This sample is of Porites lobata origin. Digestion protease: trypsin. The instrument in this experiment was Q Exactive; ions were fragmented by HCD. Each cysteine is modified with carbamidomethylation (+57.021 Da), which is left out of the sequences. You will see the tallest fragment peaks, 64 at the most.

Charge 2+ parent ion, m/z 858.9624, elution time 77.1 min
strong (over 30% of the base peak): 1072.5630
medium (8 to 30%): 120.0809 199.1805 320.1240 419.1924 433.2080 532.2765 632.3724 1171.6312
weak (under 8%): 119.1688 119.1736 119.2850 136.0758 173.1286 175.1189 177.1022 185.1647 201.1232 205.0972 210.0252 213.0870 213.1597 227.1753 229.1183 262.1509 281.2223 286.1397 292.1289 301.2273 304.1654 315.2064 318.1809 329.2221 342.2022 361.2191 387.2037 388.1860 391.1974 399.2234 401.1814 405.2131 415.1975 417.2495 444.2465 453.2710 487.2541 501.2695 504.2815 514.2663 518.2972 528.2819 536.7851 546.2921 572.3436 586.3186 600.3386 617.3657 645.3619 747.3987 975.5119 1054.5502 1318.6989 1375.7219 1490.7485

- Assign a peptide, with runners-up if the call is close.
  ILDGFVPDIDATVVSR 99%

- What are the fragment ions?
  Imm-F 120.0809, internal TV-CO 173.1286, y1 175.1189, internal GF-CO 177.1022, a2 199.1805, internal TV 201.1232, internal GF 205.0972, internal PD 213.0870, b2 227.1753, internal LD 229.1183, y2 262.1509, internal LDG 286.1397, internal GFV 304.1654, internal DGF 320.1240, b3 342.2022, y3 361.2191, b4 399.2234, internal DGFV 419.1924, internal LDGF 433.2080, a5 518.2972, b5-H2O 528.2819, y10++ 536.7851, b5 546.2921, y11++ 586.3186, a6 617.3657, y6 632.3724, b6 645.3619, y7 747.3987, y9 975.5119, y10-H2O 1054.5502, y10 1072.5630, y11 1171.6312, y12 1318.6989, y13 1375.7219, y14 1490.7485

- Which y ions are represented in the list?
  y1, y2, y3, y6, y7, y9, y10, y11, y12, y13 and y14.